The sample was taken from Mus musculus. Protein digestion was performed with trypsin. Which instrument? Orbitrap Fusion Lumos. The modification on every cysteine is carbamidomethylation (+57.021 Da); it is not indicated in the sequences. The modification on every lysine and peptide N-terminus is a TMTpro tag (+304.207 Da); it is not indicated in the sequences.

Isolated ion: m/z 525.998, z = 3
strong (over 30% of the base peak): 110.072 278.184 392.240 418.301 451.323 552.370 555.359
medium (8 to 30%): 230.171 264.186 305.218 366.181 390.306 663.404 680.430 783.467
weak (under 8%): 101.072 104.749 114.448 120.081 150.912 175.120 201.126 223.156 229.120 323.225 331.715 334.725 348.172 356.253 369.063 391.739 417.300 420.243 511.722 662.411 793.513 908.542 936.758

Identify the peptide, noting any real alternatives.
IHIDLQTK (near certain)

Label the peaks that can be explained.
{"b4^2+": 392.240, "imm(H)": 110.072, "b1": 418.301, "b2": 555.359, "b2^2+": 278.184, "y2": 552.370, "y1": 451.323, "a1": 390.306, "intact tag": 305.218, "b4": 783.467, "y3-NH3": 663.404, "int. HID": 366.181, "y3": 680.430, "y5": 908.542, "int. ID": 229.120, "imm(Q)": 101.072, "b3^2+": 334.725, "y3-H2O^2+": 331.715, "y4": 793.513, "int. ID-CO": 201.126}

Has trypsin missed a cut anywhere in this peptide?
Missed sites: 0.

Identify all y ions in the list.
y1, y2, y3, y4 and y5.

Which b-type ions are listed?
b1, b2, b3 and b4.